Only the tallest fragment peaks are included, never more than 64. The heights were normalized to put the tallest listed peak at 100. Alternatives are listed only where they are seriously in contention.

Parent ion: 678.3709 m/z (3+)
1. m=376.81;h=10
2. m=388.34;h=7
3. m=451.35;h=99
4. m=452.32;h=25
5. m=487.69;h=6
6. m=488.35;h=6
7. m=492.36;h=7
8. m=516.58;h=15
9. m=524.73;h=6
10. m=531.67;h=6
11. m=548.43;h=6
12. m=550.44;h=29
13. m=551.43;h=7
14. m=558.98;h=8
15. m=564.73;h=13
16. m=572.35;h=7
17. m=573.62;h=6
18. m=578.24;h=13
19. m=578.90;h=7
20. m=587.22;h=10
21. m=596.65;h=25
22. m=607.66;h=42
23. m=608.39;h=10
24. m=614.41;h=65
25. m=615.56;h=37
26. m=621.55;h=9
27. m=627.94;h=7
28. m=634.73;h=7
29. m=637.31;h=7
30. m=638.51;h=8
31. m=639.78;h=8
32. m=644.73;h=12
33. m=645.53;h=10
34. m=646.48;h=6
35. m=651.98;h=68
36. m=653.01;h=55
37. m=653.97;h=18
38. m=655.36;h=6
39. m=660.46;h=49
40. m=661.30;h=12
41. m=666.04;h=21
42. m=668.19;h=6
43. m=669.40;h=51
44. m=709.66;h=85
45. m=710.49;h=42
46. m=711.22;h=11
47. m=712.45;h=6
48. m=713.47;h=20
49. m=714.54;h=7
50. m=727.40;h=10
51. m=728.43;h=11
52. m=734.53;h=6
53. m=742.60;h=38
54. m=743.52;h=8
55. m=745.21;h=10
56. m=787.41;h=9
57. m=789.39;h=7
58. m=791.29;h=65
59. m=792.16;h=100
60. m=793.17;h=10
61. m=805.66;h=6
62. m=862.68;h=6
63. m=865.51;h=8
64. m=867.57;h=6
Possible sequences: {"[+304.2071]-FMQDVFTFYVK[+304.2071]": "95%"}
Modified residues: a TMTpro tag on the N-terminus and a TMTpro tag on K11
Molecular formula: C86[13C]14H147N15[15N]4O23S
Calculated mass: 2032.0989 Da
Error: -3.9 ppm
Bond coverage: 6 of 10
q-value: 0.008
Taxon: Homo sapiens
Observed mass: 2032.091 Da
Residues the ladder does not order: M2-Q3, D4-T7
Fragment annotation: 792.16 b10²⁺ | 451.35 y1 | 651.98 b8-H2O²⁺ | 791.29 y10²⁺ | 742.60 b9²⁺ | 550.44 y2 | 713.47 y3 | 711.22 b3 | 587.22 b7²⁺ | 714.54 y3 iso1 | 551.43 y2 iso1

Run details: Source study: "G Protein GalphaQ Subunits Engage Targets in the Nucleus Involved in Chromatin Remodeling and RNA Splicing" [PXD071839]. Sampled organism(s): Homo sapiens. The proteins were cleaved with trypsin. These are CID spectra acquired on Orbitrap Fusion. Fragment m/z values are accurate only to about 0.5.